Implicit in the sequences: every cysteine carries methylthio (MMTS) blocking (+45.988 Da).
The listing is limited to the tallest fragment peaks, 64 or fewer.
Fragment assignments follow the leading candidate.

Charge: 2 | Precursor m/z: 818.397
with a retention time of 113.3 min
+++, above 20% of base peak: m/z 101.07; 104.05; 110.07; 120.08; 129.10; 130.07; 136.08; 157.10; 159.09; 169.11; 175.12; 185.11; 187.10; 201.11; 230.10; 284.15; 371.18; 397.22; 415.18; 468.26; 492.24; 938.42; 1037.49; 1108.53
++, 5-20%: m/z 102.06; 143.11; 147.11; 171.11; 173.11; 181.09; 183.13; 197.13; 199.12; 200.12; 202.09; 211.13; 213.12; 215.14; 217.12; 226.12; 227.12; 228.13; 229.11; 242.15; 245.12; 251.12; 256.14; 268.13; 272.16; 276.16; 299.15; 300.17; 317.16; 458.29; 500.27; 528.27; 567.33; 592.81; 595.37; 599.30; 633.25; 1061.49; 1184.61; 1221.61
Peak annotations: 175.12 y1 | 276.16 y2 | 492.24 y4 | 938.42 y8 | 1037.49 y9 | 1108.53 y10 | 1221.61 y11 | 415.18 b3 | 528.27 b4 | 599.30 b5 | 500.27 a4 | 468.26 internal PWLA | 567.33 internal PWLAV | 102.06 immonium E | 104.05 immonium M | 120.08 immonium F | 159.09 immonium W
Putative peptide: MPWLAVPFSDSETR (99%)
Mods: none
Intensity explained: 38%
Cleavages seen: 7 of 13
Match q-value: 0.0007
Order not fixed by the main ion series: M1-W3, P7-D10, S11-E12

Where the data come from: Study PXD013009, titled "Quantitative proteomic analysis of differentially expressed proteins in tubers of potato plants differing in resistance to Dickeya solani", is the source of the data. Taxon: Solanum tuberosum. The study compares tuber proteomes of potato cultivars and diploid Solanum hybrid clones that are highly resistant or susceptible to the soft-rot bacterium Dickeya solani. Tubers were wounded and inoculated with bacteria, mock-inoculated with water, or left intact, and sampled 8 hours later for label-free proteomics. Lyophilized tuber tissue solubilized in ammonium bicarbonate/SDS, acetone precipitated, Lys-C and trypsin digested; nanoACQUITY BEH C18 nano-LC (5-35% acetonitrile, 180 min) coupled to Q Exactive, data-dependent MS/MS. Experimental condition: material: tuber tissue. Protein cleavage by trypsin. Recorded on Q Exactive.